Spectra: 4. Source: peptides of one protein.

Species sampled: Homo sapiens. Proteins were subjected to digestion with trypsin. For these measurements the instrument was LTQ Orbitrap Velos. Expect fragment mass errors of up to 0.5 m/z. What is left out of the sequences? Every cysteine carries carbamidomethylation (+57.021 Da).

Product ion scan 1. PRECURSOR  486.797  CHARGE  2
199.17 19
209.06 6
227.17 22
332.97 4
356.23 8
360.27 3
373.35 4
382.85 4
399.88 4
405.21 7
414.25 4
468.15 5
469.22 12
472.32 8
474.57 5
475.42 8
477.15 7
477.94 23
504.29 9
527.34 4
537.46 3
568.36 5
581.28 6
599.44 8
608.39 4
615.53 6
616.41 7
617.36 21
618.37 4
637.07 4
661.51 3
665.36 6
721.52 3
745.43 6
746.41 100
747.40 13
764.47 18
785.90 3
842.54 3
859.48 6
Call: LLEIVSYK[Label:13C(6)15N(2)]
Conf.: 99%
Assignments: 199.17 is a2, 209.06 is b2-H2O, 227.17 is b2, 356.23 is b3, 405.21 is y3, 469.22 is b4, 477.94 is prec-H2O++, 504.29 is y4, 568.36 is b5, 599.44 is y5-H2O, 617.36 is y5, 618.37 is y5 13C, 746.41 is y6, 747.40 is y6 13C, 842.54 is y7-NH3, 859.48 is y7

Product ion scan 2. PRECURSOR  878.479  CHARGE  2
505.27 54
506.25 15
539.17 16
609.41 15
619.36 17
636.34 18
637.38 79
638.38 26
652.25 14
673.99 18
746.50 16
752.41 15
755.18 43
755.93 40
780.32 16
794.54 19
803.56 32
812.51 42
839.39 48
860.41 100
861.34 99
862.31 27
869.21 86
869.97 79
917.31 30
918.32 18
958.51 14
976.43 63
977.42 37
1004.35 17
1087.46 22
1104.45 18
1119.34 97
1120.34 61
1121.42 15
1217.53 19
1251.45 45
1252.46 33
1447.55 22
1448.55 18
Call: VFYELQHSDK[Label:2H(4)]PVGTK[Label:2H(4)]
Conf.: 99%
Assignments: 505.27 is y5, 506.25 is y5 13C, 539.17 is b4, 609.41 is y11++, 619.36 is y6-H2O, 637.38 is y6, 638.38 is y6 13C, 652.25 is b5, 673.99 is y12++, 746.50 is y13-H2O++, 752.41 is y7, 755.18 is y13++, 780.32 is b6, 803.56 is b14++, 839.39 is y8, 869.21 is prec-H2O++, 917.31 is b7, 918.32 is b7 13C, 958.51 is y9-H2O, 976.43 is y9, 977.42 is y9 13C, 1004.35 is b8, 1087.46 is y10-NH3, 1104.45 is y10, 1119.34 is b9, 1120.34 is b9 13C, 1217.53 is y11, 1251.45 is b10, 1252.46 is b10 13C, 1447.55 is b12, 1448.55 is b12 13C

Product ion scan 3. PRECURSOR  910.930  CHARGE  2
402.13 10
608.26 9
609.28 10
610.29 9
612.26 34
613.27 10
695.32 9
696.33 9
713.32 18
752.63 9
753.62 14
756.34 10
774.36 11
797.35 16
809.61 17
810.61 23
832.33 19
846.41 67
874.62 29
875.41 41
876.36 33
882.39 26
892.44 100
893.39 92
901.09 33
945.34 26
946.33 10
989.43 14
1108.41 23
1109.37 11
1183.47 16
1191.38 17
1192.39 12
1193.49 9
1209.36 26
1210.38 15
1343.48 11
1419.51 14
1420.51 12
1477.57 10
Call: SLNYCGHIYTPISCK[Label:13C(6)15N(2)]
Conf.: 99%
Assignments: 402.13 is y3, 612.26 is y5, 613.27 is y5 13C, 695.32 is y6-H2O or b6, 696.33 is y6-NH3, 713.32 is y6, 832.33 is b7, 876.36 is y7, 945.34 is b8, 946.33 is b8 13C, 989.43 is y8, 1108.41 is b9, 1109.37 is b9 13C, 1183.47 is y10, 1191.38 is b10-H2O, 1209.36 is b10, 1210.38 is b10 13C, 1343.48 is y11, 1419.51 is b12, 1420.51 is b12 13C

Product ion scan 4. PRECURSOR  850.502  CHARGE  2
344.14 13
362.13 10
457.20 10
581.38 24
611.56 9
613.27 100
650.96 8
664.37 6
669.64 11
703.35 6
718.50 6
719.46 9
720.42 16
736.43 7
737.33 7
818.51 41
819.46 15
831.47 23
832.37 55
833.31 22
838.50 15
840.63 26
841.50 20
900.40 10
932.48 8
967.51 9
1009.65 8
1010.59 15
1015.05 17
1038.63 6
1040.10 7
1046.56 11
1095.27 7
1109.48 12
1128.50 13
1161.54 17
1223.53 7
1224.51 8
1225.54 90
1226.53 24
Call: FLTLPPVLHLQLM[Oxidation]R[Label:13C(6)]
Conf.: 99%
Assignments: 344.14 is b3-H2O, 362.13 is b3, 457.20 is b4-H2O, 613.27 is y10++, 664.37 is y5-H2O, 720.42 is y12++, 932.48 is y7, 1128.50 is y9, 1225.54 is y10, 1226.53 is y10 13C

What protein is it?
Ubiquitin carboxyl-terminal hydrolase 7 (USP7, Q93009).

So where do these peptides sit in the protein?
VFYELQHSDKPVGTK (263-277), FLTLPPVLHLQLMR (395-408), SLNYCGHIYTPISCK (698-712), LLEIVSYK (941-948).

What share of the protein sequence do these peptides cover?
The peptides include 52 of the 1102 residues of the protein (5%).